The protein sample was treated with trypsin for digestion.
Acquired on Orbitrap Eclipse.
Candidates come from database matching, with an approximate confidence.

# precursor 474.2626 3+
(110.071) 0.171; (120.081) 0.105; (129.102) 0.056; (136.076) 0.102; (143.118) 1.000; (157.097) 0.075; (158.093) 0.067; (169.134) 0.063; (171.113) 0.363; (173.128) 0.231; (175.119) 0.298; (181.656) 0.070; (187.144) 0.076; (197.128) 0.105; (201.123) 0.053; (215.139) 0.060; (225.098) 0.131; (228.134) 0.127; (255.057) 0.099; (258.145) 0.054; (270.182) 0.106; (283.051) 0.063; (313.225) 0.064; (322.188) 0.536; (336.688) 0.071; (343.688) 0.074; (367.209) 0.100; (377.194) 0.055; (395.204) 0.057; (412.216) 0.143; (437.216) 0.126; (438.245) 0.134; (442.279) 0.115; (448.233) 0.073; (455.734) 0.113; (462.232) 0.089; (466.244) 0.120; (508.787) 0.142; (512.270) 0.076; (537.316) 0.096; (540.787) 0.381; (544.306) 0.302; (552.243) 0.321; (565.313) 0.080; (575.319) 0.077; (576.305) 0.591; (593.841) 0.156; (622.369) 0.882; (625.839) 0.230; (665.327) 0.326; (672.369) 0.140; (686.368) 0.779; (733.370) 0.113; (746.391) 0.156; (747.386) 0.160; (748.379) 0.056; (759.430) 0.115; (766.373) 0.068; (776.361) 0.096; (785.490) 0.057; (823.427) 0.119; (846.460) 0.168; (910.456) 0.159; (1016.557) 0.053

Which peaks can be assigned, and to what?
175.119 y1 +R
442.279 y4 +GPL
686.368 y6 +PM(+15.99)
343.688 y6^2
823.427 y7 +H
412.216 y7^2
910.456 y8 +S
455.734 y8^2
512.270 y9^2 +L
540.787 y10^2 +G
576.305 y11^2 +A
625.839 y12^2 +V
171.113 b2 +AV
270.182 b3 +V
158.093 y1-NH3
622.369 y6-CH4SO
759.430 y7-CH4SO
846.460 y8-CH4SO
508.787 y10-CH4SO^2
544.306 y11-CH4SO^2
593.841 y12-CH4SO^2
143.118 a2
173.128 LS-CO internal
201.123 LS internal
225.098 SH internal
228.134 VAG internal
258.145 GLS internal
395.204 GLSH internal
110.071 Imm-H

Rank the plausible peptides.
AVVAGLSHPM(+15.99)GPLR
Probability: 0.99

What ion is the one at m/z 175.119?
Peak at m/z 175.119, assigned y1: the last residue (R), charge 1+.

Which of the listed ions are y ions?
y1, y4, y6, y7, y8, y9, y10, y11 and y12.